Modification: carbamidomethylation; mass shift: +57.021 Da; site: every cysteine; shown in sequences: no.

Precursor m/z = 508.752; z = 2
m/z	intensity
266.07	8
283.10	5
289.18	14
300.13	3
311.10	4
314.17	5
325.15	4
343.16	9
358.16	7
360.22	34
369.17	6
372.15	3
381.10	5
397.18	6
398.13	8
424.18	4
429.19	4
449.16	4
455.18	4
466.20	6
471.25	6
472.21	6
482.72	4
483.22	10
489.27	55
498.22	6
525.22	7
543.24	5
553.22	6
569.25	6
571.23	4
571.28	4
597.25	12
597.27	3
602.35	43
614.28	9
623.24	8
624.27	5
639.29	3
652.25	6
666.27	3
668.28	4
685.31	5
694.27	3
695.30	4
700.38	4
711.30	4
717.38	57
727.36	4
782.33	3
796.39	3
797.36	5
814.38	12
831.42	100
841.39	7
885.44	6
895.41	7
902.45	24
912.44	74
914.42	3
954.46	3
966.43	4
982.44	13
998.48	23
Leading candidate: NANDLEAAAK
Probability: 0.50
Competing matches: NANDIEAAAK (confidence 0.50)
Precursor neutral mass: 1015.489 Da
Marked peaks, taking the likeliest candidate:
* 283.10 = b3-NH3
* 289.18 = y3
* 300.13 = b3
* 314.17 = int(LEA)
* 343.16 = int(NDL)
* 358.16 = int(DLE)
* 360.22 = y4
* 398.13 = b4-NH3
* 471.25 = y5-H2O
* 472.21 = int(NDLE)
* 489.27 = y5
* 602.35 = y6
* 711.30 = b7-NH3
* 717.38 = y7
* 782.33 = b8-NH3
* 831.42 = y8
* 902.45 = y9

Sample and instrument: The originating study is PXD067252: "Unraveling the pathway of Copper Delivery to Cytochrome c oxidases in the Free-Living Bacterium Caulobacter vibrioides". Material from Caulobacter vibrioides NA1000 was analysed. Sample details: strain: NA1000; material: whole cells. The peptides result from digestion with trypsin. The spectra were recorded on timsTOF Pro.